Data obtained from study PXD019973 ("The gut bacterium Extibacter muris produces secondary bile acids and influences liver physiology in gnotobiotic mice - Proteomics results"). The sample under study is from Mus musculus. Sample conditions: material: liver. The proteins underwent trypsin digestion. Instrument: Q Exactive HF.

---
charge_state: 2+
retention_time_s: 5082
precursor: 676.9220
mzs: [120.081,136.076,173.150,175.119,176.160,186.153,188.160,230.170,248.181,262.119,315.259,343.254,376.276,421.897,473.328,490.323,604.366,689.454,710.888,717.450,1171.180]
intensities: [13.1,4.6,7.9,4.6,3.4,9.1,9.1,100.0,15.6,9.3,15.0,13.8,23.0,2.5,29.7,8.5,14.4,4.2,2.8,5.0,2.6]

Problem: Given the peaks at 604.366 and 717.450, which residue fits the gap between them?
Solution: The gap is 113.084, which matches leucine or isoleucine (L/I), residue mass 113.084.

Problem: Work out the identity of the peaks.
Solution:
- 376.28: y(1) +K(+229.16)
- 473.33: y(2) +P
- 343.25: b(1) +(+229.16)-I
- 490.32: b(2) +F
- 604.37: b(3) +N
- 717.45: b(4) +L
- 315.26: a(1)
- 689.45: a(4)
- 262.12: internal-FN
- 120.08: Imm-F
- 136.08: Imm-Y
- 230.17: cleaved tag

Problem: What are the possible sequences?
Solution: (+229.16)-IFNLYPK(+229.16)
Probability: 0.99

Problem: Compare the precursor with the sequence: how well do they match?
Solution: From the calculated m/z, 676.9208, an error of +1.8 ppm follows.

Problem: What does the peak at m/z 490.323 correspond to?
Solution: Ion b(2) is the peak at m/z 490.323: the first 2 residues (IF), charge 1+.